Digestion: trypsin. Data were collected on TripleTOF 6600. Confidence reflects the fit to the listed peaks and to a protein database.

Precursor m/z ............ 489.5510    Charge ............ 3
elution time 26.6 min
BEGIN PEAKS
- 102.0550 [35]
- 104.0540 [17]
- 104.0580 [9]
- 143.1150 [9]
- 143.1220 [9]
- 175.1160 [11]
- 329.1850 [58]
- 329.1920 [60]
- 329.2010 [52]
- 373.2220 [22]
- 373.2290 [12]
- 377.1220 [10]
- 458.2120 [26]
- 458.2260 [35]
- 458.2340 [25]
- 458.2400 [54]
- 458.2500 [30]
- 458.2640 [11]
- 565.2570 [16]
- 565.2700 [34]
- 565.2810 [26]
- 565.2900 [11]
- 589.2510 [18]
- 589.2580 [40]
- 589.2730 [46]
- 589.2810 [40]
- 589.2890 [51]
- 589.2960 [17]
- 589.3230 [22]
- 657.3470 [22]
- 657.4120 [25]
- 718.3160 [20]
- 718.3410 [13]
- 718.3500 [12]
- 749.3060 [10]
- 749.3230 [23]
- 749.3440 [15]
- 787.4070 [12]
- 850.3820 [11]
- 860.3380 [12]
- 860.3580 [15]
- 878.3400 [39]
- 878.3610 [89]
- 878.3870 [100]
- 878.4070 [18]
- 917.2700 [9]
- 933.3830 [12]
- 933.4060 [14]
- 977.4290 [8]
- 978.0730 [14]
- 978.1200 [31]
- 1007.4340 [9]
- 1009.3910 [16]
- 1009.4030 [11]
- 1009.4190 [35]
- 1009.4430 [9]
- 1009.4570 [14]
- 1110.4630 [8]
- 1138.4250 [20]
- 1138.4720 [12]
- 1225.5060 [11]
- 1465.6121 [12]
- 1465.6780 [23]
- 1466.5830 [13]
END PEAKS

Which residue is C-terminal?
Arginine [R].

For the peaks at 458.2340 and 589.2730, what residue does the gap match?
Measured gap 131.0390 versus residue mass 131.0405: a match to methionine (M).

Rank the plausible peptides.
KIMSEC[+57.0215]EMEPGR
Match probability: 99%
Could also be: none

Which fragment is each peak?
102.0550	imm. E
104.0540	imm. M
175.1160	y1
329.1920	y3
373.2290	b3
458.2340	y4
589.2730	y5
589.2960	b5
718.3160	y6
749.3230	b6
850.3820	a7
860.3380	y7-H2O
860.3580	b7-H2O
878.3400	y7
878.3870	b7
1009.4190	b8
1110.4630	a9
1138.4720	b9